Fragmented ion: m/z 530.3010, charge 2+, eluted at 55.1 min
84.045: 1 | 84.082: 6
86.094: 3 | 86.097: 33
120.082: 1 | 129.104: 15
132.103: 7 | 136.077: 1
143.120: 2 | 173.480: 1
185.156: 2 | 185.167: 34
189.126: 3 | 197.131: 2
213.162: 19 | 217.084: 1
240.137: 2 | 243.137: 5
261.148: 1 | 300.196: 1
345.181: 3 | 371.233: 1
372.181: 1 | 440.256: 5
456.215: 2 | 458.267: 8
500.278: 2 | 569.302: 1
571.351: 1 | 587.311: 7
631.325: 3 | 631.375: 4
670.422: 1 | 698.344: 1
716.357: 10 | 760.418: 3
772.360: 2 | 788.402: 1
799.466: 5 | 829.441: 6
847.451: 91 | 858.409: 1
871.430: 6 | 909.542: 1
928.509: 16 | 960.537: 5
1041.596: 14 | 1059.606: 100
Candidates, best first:
1) VISEKLEEI (99%)
Formula: C47H82N10O17
Matched intensity: 80%
Bond coverage: 7 of 8
Neutral mass: 1058.587 Da
Stretches of unproven order: K5-L6
Peak identities: imm. E-H2O (84.045); imm. K-NH3 (84.082); imm. L/I (86.097); y1 (132.103); a2 (185.167); b2 (213.162); internal-SE (217.084); y2-H2O (243.137); y2 (261.148); b3 (300.196); internal-SEK (345.181); internal-EKL (371.233); y3-H2O (372.181); internal-ISEK (458.267); internal-EKLE (500.278); y5 (631.375); b6 (670.422); y6 (760.418); b7 (799.466); y7-H2O (829.441); y7 (847.451); b8 (928.509); y8 (960.537); p (1059.606)

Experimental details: The sample was prepared from Homo sapiens. Conditions of this sample: run type: fraction series; strain: SK-N-MC expressing HLA-A*02:01; material: cells; health: Ewing sarcoma; treatment: untreated; extract: HLA class I peptides (bb7.2 immunoprecipitation); fraction: 9. These peptides were analyzed without prior protease digestion. Spectra were acquired on Orbitrap Fusion.